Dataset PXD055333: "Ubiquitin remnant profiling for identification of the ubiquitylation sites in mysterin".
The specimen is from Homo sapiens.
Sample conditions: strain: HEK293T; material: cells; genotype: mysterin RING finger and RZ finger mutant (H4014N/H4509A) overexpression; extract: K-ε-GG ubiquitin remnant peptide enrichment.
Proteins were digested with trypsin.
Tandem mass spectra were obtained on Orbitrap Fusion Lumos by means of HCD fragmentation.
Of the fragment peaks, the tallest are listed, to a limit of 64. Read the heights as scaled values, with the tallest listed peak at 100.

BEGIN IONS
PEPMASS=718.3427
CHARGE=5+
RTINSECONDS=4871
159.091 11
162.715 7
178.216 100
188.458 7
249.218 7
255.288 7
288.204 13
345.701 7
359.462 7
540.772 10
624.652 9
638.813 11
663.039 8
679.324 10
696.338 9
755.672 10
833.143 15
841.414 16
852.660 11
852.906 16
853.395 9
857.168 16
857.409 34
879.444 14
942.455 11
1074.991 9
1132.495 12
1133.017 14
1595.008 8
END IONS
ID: YPIEHGIITNWDDM[Oxidation]EK[GG]IWHHTFYNELR
Estimated probability: 0.60
Precursor neutral mass: 3586.677 Da
Annotated peaks: W immonium = 159.091; y2 = 288.204; b6-H2O = 679.324; y6 = 841.414; y12++ = 879.444; y7 = 942.455; y15++ = 1074.991; y16++ = 1132.495